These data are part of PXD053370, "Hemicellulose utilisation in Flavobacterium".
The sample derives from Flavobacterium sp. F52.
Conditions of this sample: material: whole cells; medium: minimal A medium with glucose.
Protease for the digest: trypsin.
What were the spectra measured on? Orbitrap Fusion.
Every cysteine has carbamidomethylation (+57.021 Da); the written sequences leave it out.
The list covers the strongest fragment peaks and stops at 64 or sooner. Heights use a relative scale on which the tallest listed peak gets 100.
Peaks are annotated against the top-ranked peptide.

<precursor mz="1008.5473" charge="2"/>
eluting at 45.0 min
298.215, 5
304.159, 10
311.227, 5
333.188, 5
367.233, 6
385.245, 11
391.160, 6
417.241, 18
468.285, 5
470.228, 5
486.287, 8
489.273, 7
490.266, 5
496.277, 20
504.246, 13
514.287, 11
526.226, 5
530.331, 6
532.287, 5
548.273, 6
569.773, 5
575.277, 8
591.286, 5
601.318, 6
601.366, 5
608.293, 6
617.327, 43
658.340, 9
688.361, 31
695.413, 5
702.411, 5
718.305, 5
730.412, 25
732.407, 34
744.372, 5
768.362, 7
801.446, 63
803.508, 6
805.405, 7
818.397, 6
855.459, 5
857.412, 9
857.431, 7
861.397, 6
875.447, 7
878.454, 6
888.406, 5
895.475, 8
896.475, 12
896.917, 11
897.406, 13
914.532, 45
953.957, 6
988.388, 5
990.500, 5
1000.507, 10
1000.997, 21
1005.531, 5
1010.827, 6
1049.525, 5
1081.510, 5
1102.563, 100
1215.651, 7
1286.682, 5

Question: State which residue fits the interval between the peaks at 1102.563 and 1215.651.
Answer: A residue mass of 113.084, that of leucine or isoleucine (L/I), matches the observed gap of 113.088.

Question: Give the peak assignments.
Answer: 333.188 [y(3)] | 548.273 [y(6)] | 732.407 [y(8)] | 1005.531 [y(10)] | 1102.563 [y(11)] | 1215.651 [y(12)] | 1286.682 [y(13)] | 895.475 [y(17)++] | 489.273 [b(4)] | 617.327 [b(5)] | 730.412 [b(6)] | 801.446 [b(7)] | 914.532 [b(8)] | 298.215 [IAI internal] | 391.160 [DFQ internal] | 504.246 [IDFQ internal]

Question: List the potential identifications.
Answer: LIDFQIAIPSWALGTGGTR (prob. 0.99)